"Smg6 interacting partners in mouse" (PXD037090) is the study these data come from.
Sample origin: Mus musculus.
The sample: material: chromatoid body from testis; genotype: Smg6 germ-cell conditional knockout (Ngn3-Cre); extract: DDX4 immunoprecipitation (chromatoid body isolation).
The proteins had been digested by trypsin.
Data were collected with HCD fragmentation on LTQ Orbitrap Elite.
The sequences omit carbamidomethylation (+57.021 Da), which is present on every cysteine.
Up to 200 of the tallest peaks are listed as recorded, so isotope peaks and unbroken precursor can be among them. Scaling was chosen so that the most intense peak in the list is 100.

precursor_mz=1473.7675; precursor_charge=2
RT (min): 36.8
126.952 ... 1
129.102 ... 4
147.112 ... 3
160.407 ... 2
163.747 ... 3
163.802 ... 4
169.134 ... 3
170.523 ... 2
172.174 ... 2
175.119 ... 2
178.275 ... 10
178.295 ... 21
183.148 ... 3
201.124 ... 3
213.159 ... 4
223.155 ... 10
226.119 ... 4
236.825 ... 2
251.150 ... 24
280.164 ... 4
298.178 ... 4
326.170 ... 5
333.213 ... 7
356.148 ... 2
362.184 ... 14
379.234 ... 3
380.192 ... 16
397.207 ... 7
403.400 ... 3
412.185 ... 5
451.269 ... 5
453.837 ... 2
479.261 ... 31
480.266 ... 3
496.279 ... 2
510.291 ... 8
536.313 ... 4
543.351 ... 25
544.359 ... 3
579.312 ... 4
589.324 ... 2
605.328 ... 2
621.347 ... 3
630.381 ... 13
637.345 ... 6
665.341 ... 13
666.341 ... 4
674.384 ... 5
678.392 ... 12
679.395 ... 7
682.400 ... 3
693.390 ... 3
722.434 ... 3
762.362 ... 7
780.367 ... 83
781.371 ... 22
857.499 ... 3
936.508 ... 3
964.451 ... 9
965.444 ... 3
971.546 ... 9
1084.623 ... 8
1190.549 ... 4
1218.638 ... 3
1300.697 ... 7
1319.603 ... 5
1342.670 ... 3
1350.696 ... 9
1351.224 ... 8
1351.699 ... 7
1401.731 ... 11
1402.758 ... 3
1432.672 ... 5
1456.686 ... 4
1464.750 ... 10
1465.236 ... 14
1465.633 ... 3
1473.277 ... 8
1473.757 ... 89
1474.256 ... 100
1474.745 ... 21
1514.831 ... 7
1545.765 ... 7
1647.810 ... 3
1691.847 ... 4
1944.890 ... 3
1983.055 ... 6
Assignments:
* 147.112 = y1 +K
* 333.213 = y3 +SV
* 543.351 = y5 +PL
* 630.381 = y6 +S
* 857.499 = y8 +NL
* 971.546 = y9 +N
* 1084.623 = y10 +I
* 1300.697 = y12 +SE
* 1401.731 = y13 +T
* 1514.831 = y14 +I
* 1983.055 = y18
* 251.150 = b2 +HL
* 380.192 = b3 +E
* 479.261 = b4 +V
* 665.341 = b5 +W
* 780.367 = b6 +D
* 964.451 = b8 +PS
* 1190.549 = b10 +PE
* 1319.603 = b11 +E
* 1432.672 = b12 +I
* 1545.765 = b13 +I
* 129.102 = y1-H2O
* 362.184 = b3-H2O
* 762.362 = b6-H2O
* 1342.670 = b24-NH3 2+
* 223.155 = a2
* 451.269 = a4
* 637.345 = a5
* 1464.750 = prec-H2O 2+
* 1473.757 = prec 2+
* 201.124 = int(LS)
* 280.164 = int(LSP-H2O)
* 298.178 = int(LSP)
* 356.148 = int(PEE)
* 480.266 = b4 iso1
* 544.359 = y5 iso1
* 666.341 = b5 iso1
* 781.371 = b6 iso1
* 1474.256 = prec 2+ iso1
* 1474.745 = prec 2+ iso2
Potential peptides:
  HLEVWDPSPEEIITSEINNLSPLSVK - 90%
Mods: none
Molecular formula: C132H208N32O44
Error: +6.2 ppm
Backbone bonds with an ion: 18 of 25
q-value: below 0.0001
Neutral mass: 2945.520 Da